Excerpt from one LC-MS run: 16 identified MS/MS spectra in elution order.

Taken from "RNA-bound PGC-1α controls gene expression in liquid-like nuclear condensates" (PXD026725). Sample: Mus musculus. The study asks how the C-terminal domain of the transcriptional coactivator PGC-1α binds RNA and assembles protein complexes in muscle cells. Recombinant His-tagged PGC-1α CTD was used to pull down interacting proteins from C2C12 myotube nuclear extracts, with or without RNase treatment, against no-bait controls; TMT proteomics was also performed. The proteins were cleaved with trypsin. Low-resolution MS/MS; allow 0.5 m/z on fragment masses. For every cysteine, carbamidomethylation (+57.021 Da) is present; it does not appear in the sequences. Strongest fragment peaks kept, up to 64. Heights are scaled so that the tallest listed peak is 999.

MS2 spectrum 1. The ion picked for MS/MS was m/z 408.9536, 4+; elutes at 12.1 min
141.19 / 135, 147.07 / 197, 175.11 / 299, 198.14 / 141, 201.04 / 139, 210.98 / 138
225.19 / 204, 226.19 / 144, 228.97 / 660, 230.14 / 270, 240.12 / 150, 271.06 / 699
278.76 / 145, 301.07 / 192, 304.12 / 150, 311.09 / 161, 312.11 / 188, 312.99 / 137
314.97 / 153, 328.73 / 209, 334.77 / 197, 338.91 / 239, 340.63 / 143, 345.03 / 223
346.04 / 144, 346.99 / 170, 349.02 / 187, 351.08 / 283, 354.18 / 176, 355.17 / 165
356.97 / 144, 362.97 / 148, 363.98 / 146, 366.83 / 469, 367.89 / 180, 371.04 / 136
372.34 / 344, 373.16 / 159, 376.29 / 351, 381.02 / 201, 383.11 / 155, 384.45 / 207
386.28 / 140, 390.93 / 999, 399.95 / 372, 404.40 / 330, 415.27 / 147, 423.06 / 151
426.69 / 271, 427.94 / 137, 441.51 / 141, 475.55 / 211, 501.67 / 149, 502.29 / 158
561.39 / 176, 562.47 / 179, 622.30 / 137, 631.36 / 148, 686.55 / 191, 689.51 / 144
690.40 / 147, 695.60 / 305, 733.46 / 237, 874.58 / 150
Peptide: ASSHSSQSQGGGSVTKK
Estimated probability: 95%
Calculated mass: 1631.7863 Da; Backbone bonds with an ion: 5 of 16; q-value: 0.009; Protein's organism: Mus musculus; Measured neutral mass: 1631.785 Da
Fragment assignments:
- y1, 147.07
- y3, 376.29
- y5, 562.47
- y8, 733.46
- b4, 383.11
- b2-H2O, 141.19
- parent-H2O++++, 404.40

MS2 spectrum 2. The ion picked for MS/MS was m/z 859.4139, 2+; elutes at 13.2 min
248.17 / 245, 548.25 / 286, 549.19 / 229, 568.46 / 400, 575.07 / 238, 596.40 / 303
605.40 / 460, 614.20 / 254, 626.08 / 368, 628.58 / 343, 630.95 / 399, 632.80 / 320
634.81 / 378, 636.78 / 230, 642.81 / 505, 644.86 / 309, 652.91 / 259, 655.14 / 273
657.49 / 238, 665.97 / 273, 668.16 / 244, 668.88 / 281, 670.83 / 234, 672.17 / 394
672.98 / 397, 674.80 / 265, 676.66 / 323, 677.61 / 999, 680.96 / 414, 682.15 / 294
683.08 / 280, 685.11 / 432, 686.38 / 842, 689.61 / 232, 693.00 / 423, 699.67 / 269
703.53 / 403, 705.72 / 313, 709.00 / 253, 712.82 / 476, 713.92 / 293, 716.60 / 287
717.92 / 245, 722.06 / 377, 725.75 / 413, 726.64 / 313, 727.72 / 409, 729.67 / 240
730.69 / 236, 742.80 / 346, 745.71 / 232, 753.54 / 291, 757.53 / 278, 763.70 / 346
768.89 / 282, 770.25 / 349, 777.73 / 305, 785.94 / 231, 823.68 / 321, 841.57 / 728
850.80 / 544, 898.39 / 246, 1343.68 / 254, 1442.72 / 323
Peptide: GRASSHSSQSQGGGSVTK
Estimated probability: 99%
Calculated mass: 1716.8139 Da; Backbone bonds with an ion: 8 of 17; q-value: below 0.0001; Protein's organism: Mus musculus; Measured neutral mass: 1716.813 Da
Fragment assignments:
- y2, 248.17
- y6, 548.25
- y7, 605.40
- b6, 596.40
- b8, 770.25
- b9, 898.39
- b14++, 642.81
- b15++, 686.38
- a15, 1343.68
- parent-H2O++, 850.80

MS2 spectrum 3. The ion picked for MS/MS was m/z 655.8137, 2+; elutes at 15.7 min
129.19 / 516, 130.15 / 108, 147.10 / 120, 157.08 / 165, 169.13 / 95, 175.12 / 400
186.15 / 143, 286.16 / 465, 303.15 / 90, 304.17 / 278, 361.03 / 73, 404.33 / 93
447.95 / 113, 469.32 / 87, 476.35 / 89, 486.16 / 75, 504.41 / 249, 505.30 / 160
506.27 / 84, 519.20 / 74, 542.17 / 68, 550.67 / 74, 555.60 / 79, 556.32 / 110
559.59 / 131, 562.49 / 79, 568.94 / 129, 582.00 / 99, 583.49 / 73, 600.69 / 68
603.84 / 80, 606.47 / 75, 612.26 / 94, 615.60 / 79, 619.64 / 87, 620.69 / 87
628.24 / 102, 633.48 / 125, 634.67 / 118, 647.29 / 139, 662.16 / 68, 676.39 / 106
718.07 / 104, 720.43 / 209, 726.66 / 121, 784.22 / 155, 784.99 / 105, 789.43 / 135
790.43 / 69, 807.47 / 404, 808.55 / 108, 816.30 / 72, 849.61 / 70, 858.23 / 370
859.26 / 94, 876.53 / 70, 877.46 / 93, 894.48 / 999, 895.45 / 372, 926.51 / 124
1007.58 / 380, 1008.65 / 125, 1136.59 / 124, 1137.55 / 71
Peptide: SSELSSSQSKDR
Estimated probability: 99%
Calculated mass: 1309.6110 Da; Backbone bonds with an ion: 7 of 11; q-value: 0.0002; Protein's organism: Mus musculus; Measured neutral mass: 1309.613 Da
Fragment assignments:
- y4, 505.30
- y5, 633.48
- y6, 720.43
- y6++, 361.03
- y7, 807.47
- y7++, 404.33
- y8, 894.48
- y8++, 447.95
- y9, 1007.58
- y11++, 612.26
- b3, 304.17
- y8-NH3, 877.46
- b2-H2O, 157.08
- b3-H2O, 286.16
- b5-H2O, 486.16
- a2, 147.10
- a5, 476.35
- b2 or y1, 175.12
- b5 or y9++, 504.41
- y10++ or b11++, 568.94
- b8-NH3 or y7-H2O, 789.43
- y10 or b11, 1136.59
- y7 M+1, 808.55
- y8 M+1, 895.45
- y9 M+1, 1008.65

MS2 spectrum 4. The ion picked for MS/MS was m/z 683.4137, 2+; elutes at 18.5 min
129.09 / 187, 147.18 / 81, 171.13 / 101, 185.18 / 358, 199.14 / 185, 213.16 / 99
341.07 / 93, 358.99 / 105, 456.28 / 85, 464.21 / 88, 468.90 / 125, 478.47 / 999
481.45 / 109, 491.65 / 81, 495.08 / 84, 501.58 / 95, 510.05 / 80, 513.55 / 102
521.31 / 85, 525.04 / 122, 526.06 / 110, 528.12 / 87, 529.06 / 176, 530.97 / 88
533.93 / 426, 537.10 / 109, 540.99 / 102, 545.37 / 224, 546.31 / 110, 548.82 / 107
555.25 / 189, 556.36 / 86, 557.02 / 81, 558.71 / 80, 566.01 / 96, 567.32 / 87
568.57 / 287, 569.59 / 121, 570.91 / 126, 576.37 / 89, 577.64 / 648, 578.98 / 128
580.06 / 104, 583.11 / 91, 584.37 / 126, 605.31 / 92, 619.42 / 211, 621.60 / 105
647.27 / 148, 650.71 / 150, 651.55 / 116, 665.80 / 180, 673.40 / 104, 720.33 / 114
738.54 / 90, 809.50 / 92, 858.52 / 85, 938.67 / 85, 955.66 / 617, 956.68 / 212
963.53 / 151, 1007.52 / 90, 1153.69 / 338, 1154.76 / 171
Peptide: VIPTPGKKGAAQAK
Estimated probability: 99%
Calculated mass: 1364.8140 Da; Backbone bonds with an ion: 7 of 13; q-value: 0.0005; Protein's organism: Mus musculus; Measured neutral mass: 1364.813 Da
Fragment assignments:
- y1, 147.18
- y6, 545.37
- y7, 673.40
- y9, 858.52
- y10, 955.66
- y10++, 478.47
- y11++, 529.06
- y12, 1153.69
- y12++, 577.64
- b2, 213.16
- y1-H2O, 129.09
- a2, 185.18
- y10 M+1, 956.68
- y12 M+1, 1154.76

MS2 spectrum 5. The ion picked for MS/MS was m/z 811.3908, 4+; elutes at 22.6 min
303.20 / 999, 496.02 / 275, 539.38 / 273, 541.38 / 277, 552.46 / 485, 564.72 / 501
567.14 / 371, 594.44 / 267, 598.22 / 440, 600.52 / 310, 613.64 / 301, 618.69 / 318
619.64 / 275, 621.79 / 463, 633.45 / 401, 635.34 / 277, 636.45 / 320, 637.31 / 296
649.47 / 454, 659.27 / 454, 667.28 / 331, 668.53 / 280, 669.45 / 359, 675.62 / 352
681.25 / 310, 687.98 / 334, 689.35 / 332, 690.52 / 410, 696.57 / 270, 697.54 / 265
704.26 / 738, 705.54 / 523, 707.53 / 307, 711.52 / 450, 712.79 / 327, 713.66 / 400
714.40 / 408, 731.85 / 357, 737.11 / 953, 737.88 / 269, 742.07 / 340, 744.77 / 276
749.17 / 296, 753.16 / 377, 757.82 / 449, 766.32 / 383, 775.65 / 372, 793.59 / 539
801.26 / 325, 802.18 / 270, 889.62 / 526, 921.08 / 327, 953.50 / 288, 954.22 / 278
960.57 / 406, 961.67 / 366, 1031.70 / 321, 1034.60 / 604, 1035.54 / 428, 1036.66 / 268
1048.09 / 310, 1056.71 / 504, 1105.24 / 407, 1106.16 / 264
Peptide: NEGHEEKPLPPAQSQTQEGGPAAGKASGADQR
Estimated probability: 99%
Calculated mass: 3241.5348 Da; Backbone bonds with an ion: 11 of 31; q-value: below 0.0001; Protein's organism: Mus musculus; Measured neutral mass: 3241.534 Da
Fragment assignments:
- y2, 303.20
- y6, 633.45
- y7, 704.26
- y9, 889.62
- y10, 960.57
- y11, 1031.70
- y17++, 801.26
- y22++, 1056.71
- y23++, 1105.24
- b6, 696.57
- b9, 1034.60
- b13++, 714.40
- a5, 539.38
- b9 M+1, 1035.54

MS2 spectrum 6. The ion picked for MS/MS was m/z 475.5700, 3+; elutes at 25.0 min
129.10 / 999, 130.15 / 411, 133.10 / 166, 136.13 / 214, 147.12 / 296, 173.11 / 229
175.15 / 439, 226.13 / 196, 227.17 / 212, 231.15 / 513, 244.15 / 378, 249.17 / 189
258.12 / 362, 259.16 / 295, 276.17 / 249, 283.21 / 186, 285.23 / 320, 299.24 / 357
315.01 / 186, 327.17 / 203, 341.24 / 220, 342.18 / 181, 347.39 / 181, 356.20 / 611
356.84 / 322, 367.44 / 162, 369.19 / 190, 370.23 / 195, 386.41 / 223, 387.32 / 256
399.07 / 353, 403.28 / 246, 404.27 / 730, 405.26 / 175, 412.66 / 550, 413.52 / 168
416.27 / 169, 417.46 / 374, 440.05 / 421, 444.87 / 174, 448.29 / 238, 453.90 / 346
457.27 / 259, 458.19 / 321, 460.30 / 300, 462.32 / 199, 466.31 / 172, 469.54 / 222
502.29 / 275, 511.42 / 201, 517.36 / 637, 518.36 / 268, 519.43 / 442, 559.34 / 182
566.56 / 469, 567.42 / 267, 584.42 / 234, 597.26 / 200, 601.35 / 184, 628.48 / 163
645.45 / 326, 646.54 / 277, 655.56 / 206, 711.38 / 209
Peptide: QFQDTCKIQTR
Estimated probability: 99%
Calculated mass: 1423.6878 Da; Backbone bonds with an ion: 5 of 10; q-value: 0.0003; Protein's organism: Mus musculus; Measured neutral mass: 1423.688 Da
Fragment assignments:
- y1, 175.15
- y4, 517.36
- y5, 645.45
- y6++, 403.28
- y7++, 453.90
- y2 or b2, 276.17
- y3 or b3, 404.27
- y8++ or b8++, 511.42
- y4 M+1, 518.36

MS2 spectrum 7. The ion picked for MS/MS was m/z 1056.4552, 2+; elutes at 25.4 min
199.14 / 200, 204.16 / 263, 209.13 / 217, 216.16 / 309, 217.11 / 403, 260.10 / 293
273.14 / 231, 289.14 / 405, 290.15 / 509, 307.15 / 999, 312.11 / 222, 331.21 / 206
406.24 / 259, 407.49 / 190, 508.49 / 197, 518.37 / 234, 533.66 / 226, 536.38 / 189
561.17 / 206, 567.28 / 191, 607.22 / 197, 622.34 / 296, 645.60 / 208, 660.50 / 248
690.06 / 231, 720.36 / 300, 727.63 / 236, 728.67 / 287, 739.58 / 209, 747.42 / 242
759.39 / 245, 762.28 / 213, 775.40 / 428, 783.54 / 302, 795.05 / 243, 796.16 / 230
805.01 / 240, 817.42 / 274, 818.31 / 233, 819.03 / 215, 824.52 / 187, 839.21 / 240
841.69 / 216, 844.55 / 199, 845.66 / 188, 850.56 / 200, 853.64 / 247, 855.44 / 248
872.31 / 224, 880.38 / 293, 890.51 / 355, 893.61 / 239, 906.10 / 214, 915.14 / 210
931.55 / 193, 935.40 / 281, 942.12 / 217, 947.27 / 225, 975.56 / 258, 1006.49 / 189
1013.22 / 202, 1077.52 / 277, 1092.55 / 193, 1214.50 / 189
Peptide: DTLSKDDDGNSKESDVVCQ
Estimated probability: 90%
Calculated mass: 2110.8961 Da; Backbone bonds with an ion: 5 of 18; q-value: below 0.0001; Protein's organism: Mus musculus; Measured neutral mass: 2110.896 Da
Fragment assignments:
- y2, 307.15
- y3, 406.24
- b2, 217.11
- b7, 775.40
- b8, 890.51
- y2-H2O, 289.14
- y2-NH3, 290.15
- b2-H2O, 199.14
- b3-H2O, 312.11
- a7, 747.42
- b6 or y12-H2O++, 660.50

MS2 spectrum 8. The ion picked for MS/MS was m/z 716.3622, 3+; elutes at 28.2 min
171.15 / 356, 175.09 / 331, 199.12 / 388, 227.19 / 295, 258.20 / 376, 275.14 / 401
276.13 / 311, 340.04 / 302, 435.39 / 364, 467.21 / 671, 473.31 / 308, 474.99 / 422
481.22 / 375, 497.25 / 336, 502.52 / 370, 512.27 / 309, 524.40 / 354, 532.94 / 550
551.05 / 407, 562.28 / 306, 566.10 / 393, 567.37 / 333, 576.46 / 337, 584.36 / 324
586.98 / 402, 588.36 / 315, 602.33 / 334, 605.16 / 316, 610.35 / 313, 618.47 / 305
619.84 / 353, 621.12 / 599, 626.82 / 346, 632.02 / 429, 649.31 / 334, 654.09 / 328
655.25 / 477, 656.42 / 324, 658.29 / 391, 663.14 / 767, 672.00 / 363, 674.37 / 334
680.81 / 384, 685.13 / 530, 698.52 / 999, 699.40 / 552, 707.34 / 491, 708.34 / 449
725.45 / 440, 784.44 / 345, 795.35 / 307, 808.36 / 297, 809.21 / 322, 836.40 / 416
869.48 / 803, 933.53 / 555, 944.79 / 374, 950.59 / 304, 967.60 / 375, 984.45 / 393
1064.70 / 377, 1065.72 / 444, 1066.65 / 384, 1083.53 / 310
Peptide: ASTSLANHSDVPNQYSTVKK
Estimated probability: 99%
Calculated mass: 2146.0655 Da; Backbone bonds with an ion: 9 of 19; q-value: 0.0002; Protein's organism: Mus musculus; Measured neutral mass: 2146.065 Da
Fragment assignments:
- y2, 275.14
- y5, 562.28
- y6, 725.45
- y8, 967.60
- y9, 1064.70
- y14++, 809.21
- y17++, 944.79
- b9, 869.48
- b9++, 435.39
- b10, 984.45
- b11, 1083.53

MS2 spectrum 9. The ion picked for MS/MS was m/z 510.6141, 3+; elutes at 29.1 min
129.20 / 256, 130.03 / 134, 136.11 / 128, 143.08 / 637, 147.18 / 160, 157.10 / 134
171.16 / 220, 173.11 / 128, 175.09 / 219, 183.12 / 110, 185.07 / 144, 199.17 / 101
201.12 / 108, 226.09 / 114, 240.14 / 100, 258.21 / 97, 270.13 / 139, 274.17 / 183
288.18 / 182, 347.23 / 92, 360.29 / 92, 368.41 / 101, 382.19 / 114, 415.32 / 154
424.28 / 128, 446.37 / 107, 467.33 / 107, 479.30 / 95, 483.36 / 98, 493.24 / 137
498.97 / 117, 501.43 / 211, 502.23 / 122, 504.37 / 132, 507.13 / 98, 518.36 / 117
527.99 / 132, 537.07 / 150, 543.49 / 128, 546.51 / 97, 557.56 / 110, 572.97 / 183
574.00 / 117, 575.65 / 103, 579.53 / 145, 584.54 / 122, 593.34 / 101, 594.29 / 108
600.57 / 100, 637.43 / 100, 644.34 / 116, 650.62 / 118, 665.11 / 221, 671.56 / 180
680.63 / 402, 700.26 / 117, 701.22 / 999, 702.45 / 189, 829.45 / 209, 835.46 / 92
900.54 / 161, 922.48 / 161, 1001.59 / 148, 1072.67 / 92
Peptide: AVSSLATAKGGPSEVR
Estimated probability: 99%
Calculated mass: 1528.8209 Da; Backbone bonds with an ion: 9 of 15; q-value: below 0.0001; Protein's organism: Mus musculus; Measured neutral mass: 1528.820 Da
Fragment assignments:
- y1, 175.09
- y2, 274.17
- y6, 644.34
- y9, 900.54
- y10, 1001.59
- y10++, 501.43
- y11, 1072.67
- y11++, 537.07
- y12++, 593.34
- y14++, 680.63
- b2, 171.16
- b3, 258.21
- y1-H2O, 157.10
- b3-H2O, 240.14
- a2, 143.08
- y8++ or b9++, 415.32
- y7 or b8, 701.22
- y8 or b9, 829.45

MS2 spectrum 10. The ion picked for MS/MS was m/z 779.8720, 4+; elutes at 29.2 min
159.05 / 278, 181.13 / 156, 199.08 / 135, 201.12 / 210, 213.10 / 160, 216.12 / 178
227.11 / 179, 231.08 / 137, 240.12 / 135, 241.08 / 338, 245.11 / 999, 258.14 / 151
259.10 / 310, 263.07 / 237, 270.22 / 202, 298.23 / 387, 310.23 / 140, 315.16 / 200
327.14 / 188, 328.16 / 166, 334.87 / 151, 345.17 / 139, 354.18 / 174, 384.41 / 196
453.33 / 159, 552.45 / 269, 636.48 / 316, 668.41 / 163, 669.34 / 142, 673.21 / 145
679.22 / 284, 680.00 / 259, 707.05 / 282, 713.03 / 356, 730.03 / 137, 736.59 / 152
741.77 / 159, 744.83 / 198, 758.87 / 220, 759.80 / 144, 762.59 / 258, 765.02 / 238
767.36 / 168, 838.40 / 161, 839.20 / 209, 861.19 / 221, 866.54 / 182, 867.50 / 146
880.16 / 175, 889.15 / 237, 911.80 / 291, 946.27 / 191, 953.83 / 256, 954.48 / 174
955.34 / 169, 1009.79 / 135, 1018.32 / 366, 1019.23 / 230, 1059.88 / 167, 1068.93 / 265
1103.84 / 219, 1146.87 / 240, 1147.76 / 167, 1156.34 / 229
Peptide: KWPQQVVQKKPAQETEETSSQESAEED
Estimated probability: 99%
Calculated mass: 3115.4582 Da; Backbone bonds with an ion: 10 of 26; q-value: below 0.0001; Protein's organism: Mus musculus; Measured neutral mass: 3115.459 Da
Fragment assignments:
- y2, 263.07
- y6, 679.22
- b2, 315.16
- b5, 668.41
- b5++, 334.87
- b6, 767.36
- b7, 866.54
- b15++, 889.15
- b16++, 953.83
- b16+++, 636.48
- b17++, 1018.32
- b18++, 1068.93
- b18+++, 713.03
- y2-H2O, 245.11
- b2-NH3, 298.23
- b6++ or a3, 384.41
- b14++ or a7, 838.40
- imm W, 159.05

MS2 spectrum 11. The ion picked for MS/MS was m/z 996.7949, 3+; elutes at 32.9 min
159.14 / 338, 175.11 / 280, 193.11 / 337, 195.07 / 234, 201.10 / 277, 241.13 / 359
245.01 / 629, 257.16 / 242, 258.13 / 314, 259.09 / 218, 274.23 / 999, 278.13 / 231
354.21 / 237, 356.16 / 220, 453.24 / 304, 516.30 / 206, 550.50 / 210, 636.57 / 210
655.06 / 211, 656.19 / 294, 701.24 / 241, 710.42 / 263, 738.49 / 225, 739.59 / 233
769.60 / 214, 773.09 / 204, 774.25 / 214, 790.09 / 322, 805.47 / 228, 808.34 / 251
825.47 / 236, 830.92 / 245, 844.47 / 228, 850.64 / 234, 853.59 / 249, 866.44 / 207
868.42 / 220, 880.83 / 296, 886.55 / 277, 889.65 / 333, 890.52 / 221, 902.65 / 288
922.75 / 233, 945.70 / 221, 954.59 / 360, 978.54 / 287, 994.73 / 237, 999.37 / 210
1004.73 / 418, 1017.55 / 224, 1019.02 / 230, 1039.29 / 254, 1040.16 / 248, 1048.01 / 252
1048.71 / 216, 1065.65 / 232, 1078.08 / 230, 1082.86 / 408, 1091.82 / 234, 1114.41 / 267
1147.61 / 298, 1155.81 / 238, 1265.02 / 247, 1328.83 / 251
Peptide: WPQQVVQKKPAQETEETSSQESAEED
Estimated probability: 90%
Calculated mass: 2987.3632 Da; Backbone bonds with an ion: 10 of 25; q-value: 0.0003; Protein's organism: Mus musculus; Measured neutral mass: 2987.363 Da
Fragment assignments:
- y24+++, 902.65
- b6, 738.49
- b7, 866.44
- b8, 994.73
- b15++, 889.65
- b16+++, 636.57
- b17++, 1004.73
- b18++, 1048.01
- b19++, 1091.82
- b20++, 1155.81
- imm W, 159.14

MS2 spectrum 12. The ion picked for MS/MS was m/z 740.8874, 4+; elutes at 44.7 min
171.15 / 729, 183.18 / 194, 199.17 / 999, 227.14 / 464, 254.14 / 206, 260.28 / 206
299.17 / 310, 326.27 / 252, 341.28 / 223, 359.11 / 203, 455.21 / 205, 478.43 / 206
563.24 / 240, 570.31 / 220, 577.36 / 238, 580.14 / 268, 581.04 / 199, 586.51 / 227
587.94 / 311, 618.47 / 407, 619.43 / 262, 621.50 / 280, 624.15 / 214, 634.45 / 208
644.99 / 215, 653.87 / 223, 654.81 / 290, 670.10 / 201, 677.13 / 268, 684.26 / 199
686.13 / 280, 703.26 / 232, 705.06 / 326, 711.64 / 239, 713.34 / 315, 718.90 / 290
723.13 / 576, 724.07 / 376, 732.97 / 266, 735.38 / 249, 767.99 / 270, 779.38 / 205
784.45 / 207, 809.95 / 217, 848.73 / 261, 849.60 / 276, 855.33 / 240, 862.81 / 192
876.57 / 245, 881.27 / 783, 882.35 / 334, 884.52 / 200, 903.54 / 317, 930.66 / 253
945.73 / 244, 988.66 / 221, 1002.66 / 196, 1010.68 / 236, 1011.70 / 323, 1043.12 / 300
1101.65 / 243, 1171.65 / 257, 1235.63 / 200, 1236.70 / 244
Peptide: VVVTAYKDPQVPEVEAPQKM(+15.99)TGTSELK
Estimated probability: 99%
Calculated mass: 2959.5212 Da; Backbone bonds with an ion: 12 of 26; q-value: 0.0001; Protein's organism: Mus musculus; Measured neutral mass: 2959.520 Da
Fragment assignments:
- y2, 260.28
- y5, 577.36
- y6, 634.45
- y7, 735.38
- y9, 1010.68
- y11, 1235.63
- y11++, 618.47
- y12++, 653.87
- y14++, 767.99
- y16++, 881.27
- y16+++, 587.94
- y17++, 930.66
- y19++, 1043.12
- b2, 199.17
- b8, 876.57
- b10, 1101.65
- b13-H2O++, 705.06
- a2, 171.15

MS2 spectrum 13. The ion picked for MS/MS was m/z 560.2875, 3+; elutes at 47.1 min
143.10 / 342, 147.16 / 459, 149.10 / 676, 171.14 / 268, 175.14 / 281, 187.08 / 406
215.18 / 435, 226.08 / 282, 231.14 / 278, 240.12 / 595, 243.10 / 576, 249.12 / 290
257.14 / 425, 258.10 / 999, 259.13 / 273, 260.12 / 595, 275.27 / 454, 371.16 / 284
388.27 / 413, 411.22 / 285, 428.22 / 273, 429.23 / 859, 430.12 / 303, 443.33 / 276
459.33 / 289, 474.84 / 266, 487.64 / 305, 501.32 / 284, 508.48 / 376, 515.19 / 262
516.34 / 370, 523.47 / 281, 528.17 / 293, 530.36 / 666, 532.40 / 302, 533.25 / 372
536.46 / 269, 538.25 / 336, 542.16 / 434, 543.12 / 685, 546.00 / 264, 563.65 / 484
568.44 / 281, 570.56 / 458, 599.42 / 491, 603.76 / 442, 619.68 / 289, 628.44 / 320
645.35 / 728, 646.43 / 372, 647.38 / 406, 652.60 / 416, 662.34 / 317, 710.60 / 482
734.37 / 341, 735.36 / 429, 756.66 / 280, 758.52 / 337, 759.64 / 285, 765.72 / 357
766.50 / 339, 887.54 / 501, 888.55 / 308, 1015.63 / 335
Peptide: MQFEQKEIDAALQK
Estimated probability: 99%
Calculated mass: 1677.8396 Da; Backbone bonds with an ion: 10 of 13; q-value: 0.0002; Protein's organism: Mus musculus; Measured neutral mass: 1677.841 Da
Fragment assignments:
- y1, 147.16
- y2, 275.27
- y3, 388.27
- y4, 459.33
- y5, 530.36
- y6, 645.35
- y7, 758.52
- y8, 887.54
- y9, 1015.63
- y9++, 508.48
- y12++, 710.60
- b2, 260.12
- y8 M+1, 888.55

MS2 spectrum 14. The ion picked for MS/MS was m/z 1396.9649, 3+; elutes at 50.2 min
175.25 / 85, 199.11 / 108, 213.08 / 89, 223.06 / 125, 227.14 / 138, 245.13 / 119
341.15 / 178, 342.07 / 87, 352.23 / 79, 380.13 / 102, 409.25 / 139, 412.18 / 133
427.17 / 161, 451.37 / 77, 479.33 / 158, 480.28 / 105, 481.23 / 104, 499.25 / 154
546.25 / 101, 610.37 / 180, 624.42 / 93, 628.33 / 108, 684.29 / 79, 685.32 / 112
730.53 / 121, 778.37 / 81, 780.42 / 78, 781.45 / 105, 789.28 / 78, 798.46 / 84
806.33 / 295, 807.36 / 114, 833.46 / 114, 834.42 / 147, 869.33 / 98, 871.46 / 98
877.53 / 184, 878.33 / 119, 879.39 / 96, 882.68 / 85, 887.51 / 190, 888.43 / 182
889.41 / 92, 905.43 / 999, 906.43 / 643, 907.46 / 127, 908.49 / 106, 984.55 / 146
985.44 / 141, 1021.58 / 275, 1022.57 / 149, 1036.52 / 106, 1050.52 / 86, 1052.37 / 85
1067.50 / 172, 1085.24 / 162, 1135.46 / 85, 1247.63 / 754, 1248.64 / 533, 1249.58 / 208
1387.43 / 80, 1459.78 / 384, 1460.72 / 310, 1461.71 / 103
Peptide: HDSSPPNAVPNTADEGIADTLPENASEPDPESTSSLNQER
Estimated probability: 90%
Calculated mass: 4187.8639 Da; Backbone bonds with an ion: 10 of 39; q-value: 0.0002; Protein's organism: Mus musculus; Measured neutral mass: 4187.873 Da
Fragment assignments:
- y1, 175.25
- y4, 546.25
- y7, 833.46
- y9, 1021.58
- y11, 1247.63
- y11++, 624.42
- y13, 1459.78
- y13++, 730.53
- b4, 427.17
- b8, 806.33
- b9, 905.43
- b21++, 1052.37
- b4-H2O, 409.25
- b8-NH3, 789.28
- b10-H2O, 984.55
- a8, 778.37
- b18++ or b9-H2O, 887.51
- b8 M+1, 807.36
- b9 M+1, 906.43
- y9 M+1, 1022.57
- y11 M+1, 1248.64
- y13 M+1, 1460.72

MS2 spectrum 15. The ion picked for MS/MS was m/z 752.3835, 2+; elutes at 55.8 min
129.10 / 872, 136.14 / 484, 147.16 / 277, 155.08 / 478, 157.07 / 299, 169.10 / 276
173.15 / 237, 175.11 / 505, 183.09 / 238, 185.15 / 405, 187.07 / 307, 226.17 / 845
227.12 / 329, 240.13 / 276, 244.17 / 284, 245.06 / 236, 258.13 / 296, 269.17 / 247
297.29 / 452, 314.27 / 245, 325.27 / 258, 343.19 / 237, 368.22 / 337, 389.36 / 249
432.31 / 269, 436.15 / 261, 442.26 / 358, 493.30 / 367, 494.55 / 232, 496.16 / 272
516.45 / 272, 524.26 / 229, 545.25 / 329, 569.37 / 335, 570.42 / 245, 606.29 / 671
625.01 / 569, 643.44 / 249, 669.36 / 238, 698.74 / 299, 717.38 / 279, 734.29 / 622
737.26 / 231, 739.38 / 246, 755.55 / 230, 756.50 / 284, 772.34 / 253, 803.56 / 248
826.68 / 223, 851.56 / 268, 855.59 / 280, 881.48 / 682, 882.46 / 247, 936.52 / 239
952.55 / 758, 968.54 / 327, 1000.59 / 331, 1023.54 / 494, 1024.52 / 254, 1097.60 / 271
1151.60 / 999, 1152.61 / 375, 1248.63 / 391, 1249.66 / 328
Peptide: VGVPGAAAFQLGCEK
Estimated probability: 99%
Calculated mass: 1502.7551 Da; Backbone bonds with an ion: 11 of 14; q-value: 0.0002; Protein's organism: Mus musculus; Measured neutral mass: 1502.752 Da
Fragment assignments:
- y1, 147.16
- y3, 436.15
- y4, 493.30
- y5, 606.29
- y6, 734.29
- y7, 881.48
- y8, 952.55
- y9, 1023.54
- y11, 1151.60
- y12, 1248.63
- y12++, 625.01
- b2, 157.07
- y2-H2O, 258.13
- y6-NH3, 717.38
- a2, 129.10
- a4, 325.27
- y7 M+1, 882.46
- y9 M+1, 1024.52
- y11 M+1, 1152.61
- y12 M+1, 1249.66

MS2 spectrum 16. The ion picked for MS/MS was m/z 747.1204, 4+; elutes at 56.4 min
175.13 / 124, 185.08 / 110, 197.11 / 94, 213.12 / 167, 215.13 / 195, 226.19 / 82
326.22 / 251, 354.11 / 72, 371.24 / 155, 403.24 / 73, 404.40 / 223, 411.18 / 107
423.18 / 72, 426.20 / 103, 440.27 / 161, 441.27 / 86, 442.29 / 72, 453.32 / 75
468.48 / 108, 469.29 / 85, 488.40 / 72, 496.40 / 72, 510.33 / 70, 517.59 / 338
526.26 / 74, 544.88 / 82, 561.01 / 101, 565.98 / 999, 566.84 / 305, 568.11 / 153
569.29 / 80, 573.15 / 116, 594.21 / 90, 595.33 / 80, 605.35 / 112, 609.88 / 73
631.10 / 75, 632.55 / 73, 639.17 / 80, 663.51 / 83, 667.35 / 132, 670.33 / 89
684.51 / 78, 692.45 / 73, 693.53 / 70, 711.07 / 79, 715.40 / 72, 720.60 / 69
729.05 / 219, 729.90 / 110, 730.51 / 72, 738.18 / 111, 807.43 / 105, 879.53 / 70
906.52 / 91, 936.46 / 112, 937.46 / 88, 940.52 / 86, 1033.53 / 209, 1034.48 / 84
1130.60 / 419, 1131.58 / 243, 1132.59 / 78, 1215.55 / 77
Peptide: EIEVDEKDFQPSPDLIPPGPDVQHQR
Estimated probability: 90%
Calculated mass: 2984.4516 Da; Backbone bonds with an ion: 8 of 25; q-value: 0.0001; Protein's organism: Mus musculus; Measured neutral mass: 2984.452 Da
Fragment assignments:
- y1, 175.13
- y3, 440.27
- y5, 667.35
- y7, 879.53
- y8, 936.46
- y9, 1033.53
- y10, 1130.60
- y10++, 565.98
- b6, 715.40
- y3-NH3, 423.18
- b3-H2O, 354.11
- b4-H2O, 453.32
- b10-H2O, 1215.55
- a2, 215.13
- y9++ or y14-H2O+++, 517.59
- y9 M+1, 1034.48
- y10 M+1, 1131.58